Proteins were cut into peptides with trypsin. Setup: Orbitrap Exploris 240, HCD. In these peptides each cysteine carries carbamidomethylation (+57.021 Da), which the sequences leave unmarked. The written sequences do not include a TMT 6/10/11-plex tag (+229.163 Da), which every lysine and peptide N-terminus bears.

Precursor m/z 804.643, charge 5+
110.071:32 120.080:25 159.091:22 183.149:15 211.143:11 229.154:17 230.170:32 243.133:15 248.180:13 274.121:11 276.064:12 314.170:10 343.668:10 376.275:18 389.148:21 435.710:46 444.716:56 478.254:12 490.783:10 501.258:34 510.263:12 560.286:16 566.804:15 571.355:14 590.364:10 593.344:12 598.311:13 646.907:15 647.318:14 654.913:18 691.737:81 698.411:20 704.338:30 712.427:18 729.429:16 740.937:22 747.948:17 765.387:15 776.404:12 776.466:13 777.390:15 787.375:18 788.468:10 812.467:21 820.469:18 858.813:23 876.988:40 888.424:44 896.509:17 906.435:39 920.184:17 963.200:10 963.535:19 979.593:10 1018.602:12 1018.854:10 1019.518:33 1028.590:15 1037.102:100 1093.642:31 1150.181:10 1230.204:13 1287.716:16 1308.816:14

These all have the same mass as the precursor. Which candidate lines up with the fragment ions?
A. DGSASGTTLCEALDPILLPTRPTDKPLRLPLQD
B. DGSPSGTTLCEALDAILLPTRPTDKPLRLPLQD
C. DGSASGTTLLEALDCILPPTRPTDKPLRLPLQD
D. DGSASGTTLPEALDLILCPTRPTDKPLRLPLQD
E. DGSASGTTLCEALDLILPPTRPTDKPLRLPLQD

DGSASGTTLLEALDCILPPTRPTDKPLRLPLQD, option C. Matched b and y fragment ions: 9 for A, 4 for B, 20 for C, 9 for D and 14 for E.

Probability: 0.99
Annotation: 1308.816 y9; 654.913 y9^2+; 712.427 y10^2+ +D; 1037.102 y16^2+; 691.737 y16^3+; 1093.642 y17^2+ +L; 729.429 y17^3+; 1150.181 y18^2+ +I; 1230.204 y19^2+ +C; 820.469 y19^3+; 1287.716 y20^2+ +D; 858.813 y20^3+; 896.509 y21^3+ +L; 920.184 y22^3+ +A; 963.200 y23^3+ +E; 560.286 b4; 647.318 b5 +S; 704.338 b6 +G; 906.435 b8 +TT; 1019.518 b9 +L; 1028.590 y16-17^2+; 787.375 b7-18; 888.424 b8-18; 183.149 LP-28 internal; 211.143 LP internal; 243.133 LE internal; 274.121 CI internal; 276.064 DC internal; 314.170 LEA internal; 389.148 LDC internal; 230.170 whole tag; 963.535 y23^3+ iso1